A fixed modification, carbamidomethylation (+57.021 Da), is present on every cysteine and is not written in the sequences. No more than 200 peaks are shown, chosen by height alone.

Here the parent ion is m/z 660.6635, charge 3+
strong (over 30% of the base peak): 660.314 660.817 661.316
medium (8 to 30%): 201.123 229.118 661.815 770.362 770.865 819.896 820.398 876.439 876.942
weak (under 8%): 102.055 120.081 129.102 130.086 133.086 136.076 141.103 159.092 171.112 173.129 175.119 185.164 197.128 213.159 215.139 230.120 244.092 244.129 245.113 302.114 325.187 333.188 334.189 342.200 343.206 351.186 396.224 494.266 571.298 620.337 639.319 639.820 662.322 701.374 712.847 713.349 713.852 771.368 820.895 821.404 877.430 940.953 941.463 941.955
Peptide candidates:
* VELVDFSQVFDRPDASR | secure
Modifications: none
Formula: C87H134N24O29
Calculated monoisotopic mass: 1978.9749 Da
Error: -3.1 ppm
Share of listed intensity explained: 39%
Bonds covered: 9 of 16
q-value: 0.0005
Neutral mass: 1978.969 Da
Annotated peaks:
Imm-E	102.06
Imm-F	120.08
y1	175.12
internal LV-28	185.16
a2	201.12
internal LV	213.16
b2	229.12
b2 13C	230.12
y3	333.19
y3 13C	334.19
b3	342.20
b3 13C	343.21
y6^2+	351.19
y11^2+	639.32
y11^2+ 13C	639.82
y6	701.37
y12^2+	712.85
y12^2+ 13C	713.35
y12^2+ 13C2	713.85
y13^2+	770.36
y13^2+ 13C	770.87
y13^2+ 13C2	771.37
y14^2+	819.90
y14^2+ 13C	820.40
y14^2+ 13C2	820.90
y14^2+ 13C3	821.40
y15^2+	876.44
y15^2+ 13C	876.94
y16^2+	940.95
y16^2+ 13C	941.46

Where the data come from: Protein digestion was performed with trypsin. Note that the data were acquired on Q Exactive HF with HCD fragmentation.